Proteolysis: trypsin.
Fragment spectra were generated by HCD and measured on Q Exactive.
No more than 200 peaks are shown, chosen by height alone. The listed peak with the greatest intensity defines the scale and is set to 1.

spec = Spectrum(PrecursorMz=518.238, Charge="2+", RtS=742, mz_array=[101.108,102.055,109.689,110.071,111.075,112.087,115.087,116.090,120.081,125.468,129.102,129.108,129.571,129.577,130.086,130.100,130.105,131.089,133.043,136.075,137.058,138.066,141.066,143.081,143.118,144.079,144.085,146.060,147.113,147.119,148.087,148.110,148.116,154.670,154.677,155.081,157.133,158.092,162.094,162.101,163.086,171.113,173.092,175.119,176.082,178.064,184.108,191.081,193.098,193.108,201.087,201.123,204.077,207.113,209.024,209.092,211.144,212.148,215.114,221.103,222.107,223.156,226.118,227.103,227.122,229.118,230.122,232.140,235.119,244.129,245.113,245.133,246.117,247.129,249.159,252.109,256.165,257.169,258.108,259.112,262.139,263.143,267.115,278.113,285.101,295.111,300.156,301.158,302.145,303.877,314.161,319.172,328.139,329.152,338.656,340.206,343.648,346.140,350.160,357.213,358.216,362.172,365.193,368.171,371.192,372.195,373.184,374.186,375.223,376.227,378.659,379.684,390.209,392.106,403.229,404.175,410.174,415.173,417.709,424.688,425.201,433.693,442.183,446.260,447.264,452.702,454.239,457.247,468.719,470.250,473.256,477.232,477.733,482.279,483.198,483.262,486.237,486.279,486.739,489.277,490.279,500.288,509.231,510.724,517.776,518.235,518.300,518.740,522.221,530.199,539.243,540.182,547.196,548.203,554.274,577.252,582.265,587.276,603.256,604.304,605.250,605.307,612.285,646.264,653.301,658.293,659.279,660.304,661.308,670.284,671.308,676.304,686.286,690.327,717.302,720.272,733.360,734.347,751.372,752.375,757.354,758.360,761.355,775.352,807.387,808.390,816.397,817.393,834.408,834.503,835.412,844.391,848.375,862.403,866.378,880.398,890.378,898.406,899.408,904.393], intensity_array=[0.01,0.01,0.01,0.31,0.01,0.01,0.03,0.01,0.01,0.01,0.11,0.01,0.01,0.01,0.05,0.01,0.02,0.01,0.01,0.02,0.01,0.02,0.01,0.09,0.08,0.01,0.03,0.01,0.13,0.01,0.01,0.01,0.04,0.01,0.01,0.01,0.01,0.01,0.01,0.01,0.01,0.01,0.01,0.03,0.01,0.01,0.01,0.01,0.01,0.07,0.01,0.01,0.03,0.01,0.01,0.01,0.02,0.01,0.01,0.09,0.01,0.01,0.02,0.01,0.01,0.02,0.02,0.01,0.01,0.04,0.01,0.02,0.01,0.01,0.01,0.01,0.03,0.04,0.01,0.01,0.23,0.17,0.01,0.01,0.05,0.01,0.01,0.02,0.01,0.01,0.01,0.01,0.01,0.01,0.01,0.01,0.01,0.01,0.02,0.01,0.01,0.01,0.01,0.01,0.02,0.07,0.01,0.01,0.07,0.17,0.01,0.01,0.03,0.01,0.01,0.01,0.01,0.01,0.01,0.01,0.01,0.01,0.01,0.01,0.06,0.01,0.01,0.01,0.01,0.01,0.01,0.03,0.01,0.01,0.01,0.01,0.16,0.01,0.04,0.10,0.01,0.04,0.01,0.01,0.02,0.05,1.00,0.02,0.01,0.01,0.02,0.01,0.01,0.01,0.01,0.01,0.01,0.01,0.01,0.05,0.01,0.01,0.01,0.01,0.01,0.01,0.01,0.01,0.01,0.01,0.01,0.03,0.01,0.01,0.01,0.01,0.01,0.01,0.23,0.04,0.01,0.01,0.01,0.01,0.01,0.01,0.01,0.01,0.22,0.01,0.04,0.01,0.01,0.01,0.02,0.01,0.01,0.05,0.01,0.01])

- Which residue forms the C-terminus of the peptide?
  It is arginine (R).

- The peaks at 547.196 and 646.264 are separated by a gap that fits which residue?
  The gap equals 99.068 and corresponds to valine (V), which has a residue mass of 99.068.

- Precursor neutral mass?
  A neutral mass of 1034.461 Da follows from (m/z − 1.00728) × 2.

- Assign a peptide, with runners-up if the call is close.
  HM[Oxidation]FDVASGR
Reliability: 99%
Competing matches: none

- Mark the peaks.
  imm H (110.071), y7 (751.372), y8-CH4SO (834.408), precursor-CH4SO++ (486.237), y5 (489.277), b2-CH4SO (221.103), y4-H2O (372.195), y6 (604.304), precursor++ (518.235), b2 (285.101), y8 (898.406), y8-CH4SO 13C (835.412), precursor-CH4SO++ 13C (486.739), y7 13C (752.375), y1 (175.119), y4 (390.209), precursor++ 13C (518.740), y3-H2O (301.158), y1-NH3 (158.092), y3-NH3 (302.145), b4-CH4SO (483.198), y8-H2O (880.398), b4 (547.196), y8 13C (899.408), b3-CH4SO (368.171), y5 13C (490.279), y3 (319.172), y6 13C (605.307), imm F (120.081), y2-NH3 (215.114), imm R-NH3 (112.087), imm H 13C (111.075), y2 (232.140), y7-NH3 (734.347), y7-H2O (733.360), precursor-H2O++ (509.231), a3 (404.175), y4-NH3 (373.184), b5 (646.264), b6 (717.302), y6-NH3 (587.276), b6-CH4SO (653.301), b2-CH4SO 13C (222.107), b4 13C (548.203), b5-CH4SO (582.265), int(FDV) (362.172)

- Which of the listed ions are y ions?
  y1, y2, y3, y4, y5, y6, y7 and y8.

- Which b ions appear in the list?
  b2, b4, b5 and b6.

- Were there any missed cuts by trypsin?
  No.

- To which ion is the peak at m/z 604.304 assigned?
  The ion y6 accounts for m/z 604.304: the last 6 residues (DVASGR), charge 1+.